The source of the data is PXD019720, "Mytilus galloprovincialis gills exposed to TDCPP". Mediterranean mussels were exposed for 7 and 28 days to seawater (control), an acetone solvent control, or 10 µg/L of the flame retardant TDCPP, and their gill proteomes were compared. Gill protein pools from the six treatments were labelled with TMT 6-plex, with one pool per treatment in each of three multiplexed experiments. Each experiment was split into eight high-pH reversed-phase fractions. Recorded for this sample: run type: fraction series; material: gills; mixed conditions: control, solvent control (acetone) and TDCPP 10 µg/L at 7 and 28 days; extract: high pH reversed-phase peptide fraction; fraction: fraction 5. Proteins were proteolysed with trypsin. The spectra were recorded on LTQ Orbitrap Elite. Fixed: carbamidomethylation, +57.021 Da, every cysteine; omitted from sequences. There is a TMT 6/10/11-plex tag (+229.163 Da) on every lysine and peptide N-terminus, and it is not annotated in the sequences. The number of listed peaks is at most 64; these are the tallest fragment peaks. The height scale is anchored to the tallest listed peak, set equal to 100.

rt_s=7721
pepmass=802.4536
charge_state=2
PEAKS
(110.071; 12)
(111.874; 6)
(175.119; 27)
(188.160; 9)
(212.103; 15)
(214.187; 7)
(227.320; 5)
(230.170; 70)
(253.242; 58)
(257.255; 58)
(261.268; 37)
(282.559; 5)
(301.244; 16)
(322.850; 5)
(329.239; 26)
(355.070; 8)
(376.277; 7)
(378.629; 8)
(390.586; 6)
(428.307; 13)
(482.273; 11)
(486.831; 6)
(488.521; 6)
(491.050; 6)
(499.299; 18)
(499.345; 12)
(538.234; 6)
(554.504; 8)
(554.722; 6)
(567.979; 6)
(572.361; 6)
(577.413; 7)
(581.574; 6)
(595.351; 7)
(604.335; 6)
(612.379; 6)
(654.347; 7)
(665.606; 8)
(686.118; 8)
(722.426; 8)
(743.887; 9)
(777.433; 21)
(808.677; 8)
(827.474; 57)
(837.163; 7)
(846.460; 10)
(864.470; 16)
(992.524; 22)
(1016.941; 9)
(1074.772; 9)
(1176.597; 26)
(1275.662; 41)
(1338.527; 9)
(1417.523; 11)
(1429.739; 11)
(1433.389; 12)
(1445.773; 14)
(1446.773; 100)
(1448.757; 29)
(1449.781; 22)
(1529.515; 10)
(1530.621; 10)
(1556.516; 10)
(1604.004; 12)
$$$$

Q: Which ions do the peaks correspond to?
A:
* 230.170 = tag ion
* 827.474 = y7
* 1275.662 = y11
* 175.119 = y1
* 329.239 = b1
* 1176.597 = y10
* 992.524 = b7
* 777.433 = b5
* 499.299 = y4
* 301.244 = a1
* 864.470 = b6
* 428.307 = b2
* 499.345 = b3
* 482.273 = y4-NH3
* 846.460 = b6-H2O
* 595.351 = y5-NH3
* 612.379 = y5

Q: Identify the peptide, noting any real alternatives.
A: VVAYDSQIPNLR
Estimated confidence: very strong